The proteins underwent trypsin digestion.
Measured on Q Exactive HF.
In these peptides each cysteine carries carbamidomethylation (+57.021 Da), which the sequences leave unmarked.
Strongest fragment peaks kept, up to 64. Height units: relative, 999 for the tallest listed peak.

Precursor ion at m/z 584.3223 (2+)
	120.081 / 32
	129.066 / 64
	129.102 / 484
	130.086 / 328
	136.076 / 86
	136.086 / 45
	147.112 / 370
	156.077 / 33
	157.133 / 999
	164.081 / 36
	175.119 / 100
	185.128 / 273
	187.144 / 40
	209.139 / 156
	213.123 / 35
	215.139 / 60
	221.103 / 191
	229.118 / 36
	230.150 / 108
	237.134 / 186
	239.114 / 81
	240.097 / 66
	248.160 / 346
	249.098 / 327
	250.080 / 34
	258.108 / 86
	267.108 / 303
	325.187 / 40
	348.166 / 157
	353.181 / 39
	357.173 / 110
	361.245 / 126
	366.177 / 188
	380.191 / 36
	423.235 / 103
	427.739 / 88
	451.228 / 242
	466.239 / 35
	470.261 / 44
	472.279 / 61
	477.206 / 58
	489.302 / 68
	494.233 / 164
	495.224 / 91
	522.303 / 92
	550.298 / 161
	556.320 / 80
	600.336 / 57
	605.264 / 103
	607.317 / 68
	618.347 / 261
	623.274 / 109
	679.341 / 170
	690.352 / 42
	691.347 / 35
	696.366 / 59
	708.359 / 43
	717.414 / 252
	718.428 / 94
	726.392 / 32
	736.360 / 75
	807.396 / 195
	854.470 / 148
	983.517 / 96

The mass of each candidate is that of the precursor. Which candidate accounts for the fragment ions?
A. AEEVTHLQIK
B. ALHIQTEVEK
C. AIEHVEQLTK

Answer C: AIEHVEQLTK. Counting the matched b and y ions gives 1 for A, 3 for B and 14 for C.

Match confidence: 99%
What each peak is: 157.133 a2, 129.102 y1-H2O, 147.112 y1, 248.160 y2, 130.086 y1-NH3, 249.098 internal EH-H2O, 267.108 internal EH, 185.128 b2, 618.347 y5, 717.414 y6, 451.228 b4, 807.396 b7, 366.177 internal EHV, 237.134 internal HV, 679.341 b6, 494.233 internal HVEQ, 550.298 b5, 348.166 internal EHV-H2O, 209.139 internal HV-CO, 854.470 y7, 361.245 y3, 230.150 y2-H2O, 423.235 a4, 983.517 y8, 522.303 a5, 427.739 y7++, 258.108 internal EQ, 239.114 internal EH-CO, 489.302 y4, 240.097 internal EQ-H2O, 472.279 y4-NH3, 215.139 internal LT, 600.336 y5-H2O, 470.261 internal VEQL, 187.144 internal LT-CO, 380.191 internal IEH, 229.118 internal VE